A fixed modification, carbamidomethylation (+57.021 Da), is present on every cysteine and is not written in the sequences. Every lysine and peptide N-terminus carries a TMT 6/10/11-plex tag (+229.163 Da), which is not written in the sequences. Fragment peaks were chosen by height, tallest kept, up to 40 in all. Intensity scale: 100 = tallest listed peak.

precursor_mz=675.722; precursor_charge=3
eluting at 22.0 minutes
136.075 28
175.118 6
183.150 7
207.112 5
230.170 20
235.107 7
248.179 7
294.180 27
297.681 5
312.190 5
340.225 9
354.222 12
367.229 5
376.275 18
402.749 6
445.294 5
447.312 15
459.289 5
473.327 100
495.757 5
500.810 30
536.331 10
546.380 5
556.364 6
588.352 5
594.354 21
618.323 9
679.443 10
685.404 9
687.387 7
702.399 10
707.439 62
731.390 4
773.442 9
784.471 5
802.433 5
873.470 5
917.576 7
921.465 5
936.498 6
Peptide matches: {"HGLGLPLTAYANDPK": "very high, 99%"}
PTMs: only the fixed ones; Chemical formula: C87[13C]8H151N21[15N]2O25; Explained intensity: 78%; Protein: Probable alpha-L-glutamate ligase (rimK, A0A222EU62); Residues: 110-124; Observed mass: 2024.144 Da
Identified fragments:
imm Y	136.075
int(AY-CO)	207.112
intact tag	230.170
int(AY)	235.107
int(PLT-H2O)	294.180
b4++	297.681
int(PLT)	312.190
b5++	354.222
b1	367.229
y1	376.275
b6++	402.749
b7++	459.289
y2	473.327
y7-NH3++	495.757
b8-H2O++	500.810
b9-H2O++	536.331
y3	588.352
b4	594.354
a5	679.443
y4	702.399
b5	707.439
b7	917.576
y6	936.498

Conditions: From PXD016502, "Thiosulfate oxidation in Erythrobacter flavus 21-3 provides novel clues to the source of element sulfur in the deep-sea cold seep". Sample source (organism): Qipengyuania flava. Conditions of this sample: strain: 21-3; genome: CP032228; material: cells; genotype: wild type; medium: 2216E marine broth in artificial seawater. The protein sample was treated with trypsin for digestion. Spectra were recorded on Q Exactive Plus using HCD fragmentation.